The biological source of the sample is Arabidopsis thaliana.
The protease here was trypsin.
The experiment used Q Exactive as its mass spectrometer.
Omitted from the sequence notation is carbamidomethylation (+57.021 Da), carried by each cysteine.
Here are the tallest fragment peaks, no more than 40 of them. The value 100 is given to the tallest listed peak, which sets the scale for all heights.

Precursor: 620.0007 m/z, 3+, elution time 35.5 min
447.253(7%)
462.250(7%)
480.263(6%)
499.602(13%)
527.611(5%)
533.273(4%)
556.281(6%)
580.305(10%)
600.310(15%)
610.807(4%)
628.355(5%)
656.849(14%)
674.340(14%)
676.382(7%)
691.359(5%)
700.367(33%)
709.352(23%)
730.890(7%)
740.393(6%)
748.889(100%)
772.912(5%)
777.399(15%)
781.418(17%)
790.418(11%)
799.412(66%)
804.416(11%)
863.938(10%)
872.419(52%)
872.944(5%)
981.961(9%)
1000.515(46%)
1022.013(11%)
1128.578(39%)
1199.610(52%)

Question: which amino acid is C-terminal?
R (arginine).

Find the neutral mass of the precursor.
Neutral mass = 3 × (m/z − 1.00728) = 1856.980 Da.

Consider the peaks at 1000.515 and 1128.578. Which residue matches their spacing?
A difference of 128.063 is observed; it matches glutamine (Q), residue mass 128.059.

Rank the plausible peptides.
- LFTPSLAQKYEELYR | 0.99

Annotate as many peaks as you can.
748.889: y12 2+
799.412: y13 2+
872.419: y6
1199.610: y9
1000.515: y7
1128.578: y8
700.367: y11 2+
709.352: y5
600.310: y9 2+
656.849: y10 2+
790.418: y13-H2O 2+
863.938: y14-H2O 2+
580.305: y4
556.281: y8-NH3 2+
872.944: y14 2+
691.359: y11-H2O 2+

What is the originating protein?
Monodehydroascorbate reductase, chloroplastic/mitochondrial (MDAR5, P92947), residues 255 to 269; it is shared, with other genes numbering 3.

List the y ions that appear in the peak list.
y4, y5, y6, y7, y8, y9, y10, y11, y12, y13 and y14.